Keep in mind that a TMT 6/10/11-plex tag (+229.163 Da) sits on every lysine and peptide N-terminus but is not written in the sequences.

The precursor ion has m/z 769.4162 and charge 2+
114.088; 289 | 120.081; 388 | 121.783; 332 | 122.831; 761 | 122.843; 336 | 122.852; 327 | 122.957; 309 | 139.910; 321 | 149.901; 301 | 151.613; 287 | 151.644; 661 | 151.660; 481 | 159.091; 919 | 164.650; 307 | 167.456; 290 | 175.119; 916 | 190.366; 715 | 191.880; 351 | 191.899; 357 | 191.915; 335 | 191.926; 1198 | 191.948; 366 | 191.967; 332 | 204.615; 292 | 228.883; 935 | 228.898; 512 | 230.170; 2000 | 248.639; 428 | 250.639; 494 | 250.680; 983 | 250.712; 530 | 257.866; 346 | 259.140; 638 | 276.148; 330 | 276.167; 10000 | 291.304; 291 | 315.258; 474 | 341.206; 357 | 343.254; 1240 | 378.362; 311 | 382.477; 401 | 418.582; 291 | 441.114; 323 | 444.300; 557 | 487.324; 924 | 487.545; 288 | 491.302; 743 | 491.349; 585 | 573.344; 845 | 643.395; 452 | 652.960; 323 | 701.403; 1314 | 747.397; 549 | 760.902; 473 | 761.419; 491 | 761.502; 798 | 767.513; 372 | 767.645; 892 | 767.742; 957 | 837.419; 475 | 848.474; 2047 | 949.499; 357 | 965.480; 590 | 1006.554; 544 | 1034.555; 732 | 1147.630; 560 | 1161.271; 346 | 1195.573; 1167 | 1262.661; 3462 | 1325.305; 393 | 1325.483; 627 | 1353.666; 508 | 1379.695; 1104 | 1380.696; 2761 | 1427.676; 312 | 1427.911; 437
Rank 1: LTEQFWLDTR
Conf.: 0.99
Precursor error: +2.5 ppm | Explained intensity: 50% | Measured neutral mass: 1536.818 Da | Stretches of unproven order: none
Interpreted peaks: imm F 120.08; imm W 159.09; y1 175.12; tag ion 230.17; y2-NH3 259.14; y2 276.17; a1 315.26; b1 343.25; b2 444.30; b3 573.34; b4 701.40; precursor-NH3^2+ 760.90; y6 837.42; b5 848.47; y7 965.48; a6 1006.55; b6 1034.56; b7 1147.63; y9 1195.57; b8 1262.66

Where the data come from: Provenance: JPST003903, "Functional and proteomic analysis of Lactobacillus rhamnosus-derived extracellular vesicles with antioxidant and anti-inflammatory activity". Sample: Lacticaseibacillus rhamnosus. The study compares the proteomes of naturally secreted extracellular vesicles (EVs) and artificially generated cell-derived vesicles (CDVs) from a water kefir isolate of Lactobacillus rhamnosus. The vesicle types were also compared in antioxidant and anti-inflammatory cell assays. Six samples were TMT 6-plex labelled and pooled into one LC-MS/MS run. Sample conditions: strain: BS-Pro-8 (KCTC 15876BP); material: bacterial vesicles (extracellular vesicles and cell-derived vesicles, pooled); method: TMT 6-plex, nano-LC C18, Orbitrap Exploris 480; tmt channels: extracellular vesicles and cell-derived vesicles. The protease here was trypsin. Fragmentation = HCD.